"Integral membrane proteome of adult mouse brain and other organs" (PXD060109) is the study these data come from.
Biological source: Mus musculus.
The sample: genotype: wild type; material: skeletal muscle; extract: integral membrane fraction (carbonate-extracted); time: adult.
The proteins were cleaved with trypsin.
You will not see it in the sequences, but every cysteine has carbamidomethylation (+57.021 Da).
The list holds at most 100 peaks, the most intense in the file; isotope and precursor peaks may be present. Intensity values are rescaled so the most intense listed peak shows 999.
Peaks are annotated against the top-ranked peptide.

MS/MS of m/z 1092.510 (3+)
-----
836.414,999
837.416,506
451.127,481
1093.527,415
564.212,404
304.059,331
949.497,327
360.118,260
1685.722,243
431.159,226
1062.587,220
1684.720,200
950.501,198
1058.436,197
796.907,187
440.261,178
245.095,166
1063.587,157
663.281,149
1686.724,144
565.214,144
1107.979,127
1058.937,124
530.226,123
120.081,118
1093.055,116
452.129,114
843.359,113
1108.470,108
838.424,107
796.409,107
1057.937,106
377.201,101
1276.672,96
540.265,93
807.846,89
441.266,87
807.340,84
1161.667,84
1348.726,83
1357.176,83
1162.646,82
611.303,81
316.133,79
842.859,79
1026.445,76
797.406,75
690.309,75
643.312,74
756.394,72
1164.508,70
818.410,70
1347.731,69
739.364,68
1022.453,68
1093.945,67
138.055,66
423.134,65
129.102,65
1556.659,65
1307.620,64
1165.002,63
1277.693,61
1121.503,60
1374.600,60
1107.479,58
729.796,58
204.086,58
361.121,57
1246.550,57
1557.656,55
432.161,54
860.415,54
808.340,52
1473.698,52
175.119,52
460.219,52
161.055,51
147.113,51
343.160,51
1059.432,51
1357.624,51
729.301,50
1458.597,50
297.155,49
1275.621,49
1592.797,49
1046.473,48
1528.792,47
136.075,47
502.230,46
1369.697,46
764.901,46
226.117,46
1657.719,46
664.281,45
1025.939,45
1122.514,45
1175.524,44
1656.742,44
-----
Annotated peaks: 147.113 y1 | 377.201 y3 | 540.265 y4 | 611.303 y5 | 739.364 y7 | 836.414 y8 | 949.497 y9 | 1062.587 y10 | 1161.667 y11 | 1276.672 y12 | 1347.731 y13 | 796.409 y15^2 | 304.059 b2 | 451.127 b3 | 564.212 b4 | 663.281 b5 | 729.301 b12^2 | 1556.659 b13 | 807.340 b14^2 | 1684.720 b15 | 842.859 b15^2 | 1057.937 b19^2 | 1107.479 b20^2 | 129.102 y1-H2O | 297.155 y5-H2O^2 | 818.410 y8-H2O | 423.134 a3 | 226.117 int. GAP | 245.095 int. PM[Oxidation] | 316.133 int. APM[Oxidation] | 343.160 int. DVGA | 431.159 int. PM[Oxidation]AD | 460.219 int. PGAAY | 530.226 int. PM[Oxidation]ADV | 643.312 int. PM[Oxidation]ADVI | 120.081 F immonium | 136.075 Y immonium | 432.161 int. PM[Oxidation]AD+i | 452.129 b3+i | 565.214 b4+i | 664.281 b5+i | 796.907 y15^2+i | 797.406 y15^2+2i | 807.846 b14^2+i | 837.416 y8+i | 838.424 y8+2i | 843.359 b15^2+i | 950.501 y9+i | 1058.436 b19^2+i | 1058.937 b19^2+2i | 1059.432 b19^2+3i | 1063.587 y10+i | 1107.979 b20^2+i | 1348.726 y13+i | 1557.656 b13+i | 1685.722 b15+i | 1686.724 b15+2i
Sequence: [Formyl]-DCFIVYQGHHGDVGAPM[Oxidation]ADVILPGAAYTEK (likely); alternatively [Formyl]-DCFIVYQGHHGDVGAP[Oxidation]MADVILPGAAYTEK (long shot)